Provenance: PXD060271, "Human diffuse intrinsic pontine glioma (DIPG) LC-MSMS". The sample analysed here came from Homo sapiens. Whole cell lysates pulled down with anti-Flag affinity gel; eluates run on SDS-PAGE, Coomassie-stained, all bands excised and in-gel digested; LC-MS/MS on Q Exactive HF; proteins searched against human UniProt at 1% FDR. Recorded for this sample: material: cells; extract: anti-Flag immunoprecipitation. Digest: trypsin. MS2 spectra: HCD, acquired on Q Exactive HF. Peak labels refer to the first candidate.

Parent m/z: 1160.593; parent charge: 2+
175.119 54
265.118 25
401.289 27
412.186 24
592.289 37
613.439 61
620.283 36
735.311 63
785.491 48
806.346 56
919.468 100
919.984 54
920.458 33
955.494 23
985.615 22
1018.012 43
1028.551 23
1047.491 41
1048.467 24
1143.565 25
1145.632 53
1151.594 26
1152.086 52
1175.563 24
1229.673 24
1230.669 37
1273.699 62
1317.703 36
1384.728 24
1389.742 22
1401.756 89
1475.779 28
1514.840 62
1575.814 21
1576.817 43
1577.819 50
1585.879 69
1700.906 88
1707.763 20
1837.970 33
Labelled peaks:
175.12: y1+
401.29: y3+
613.44: y5+
785.49: y7+
985.62: y9+
1145.63: y10+
1273.70: y11+
1401.76: y12+
1514.84: y13+
1585.88: y14+
1700.91: y15+
1837.97: y16+
919.47: y16++
1028.55: y18++
265.12: b2+
412.19: b3+
620.28: b5+
735.31: b6+
806.35: b7+
1047.49: b9+
1175.56: b10+
1707.76: b15+
1384.73: y12-NH3+
592.29: a5+
1151.59: p-H2O++
1152.09: p-NH3++
Hits:
#1 TYFAHDALQQC[+57.0215]TVGDIVLLR (0.99)
Mods: carbamidomethylation on C11
Calculated monoisotopic mass: 2319.1682 Da
Backbone bonds with an ion: 14 of 19
Protein match: Small ribosomal subunit protein uS17m (MRPS17, Q9Y2R5)
Location: 48-67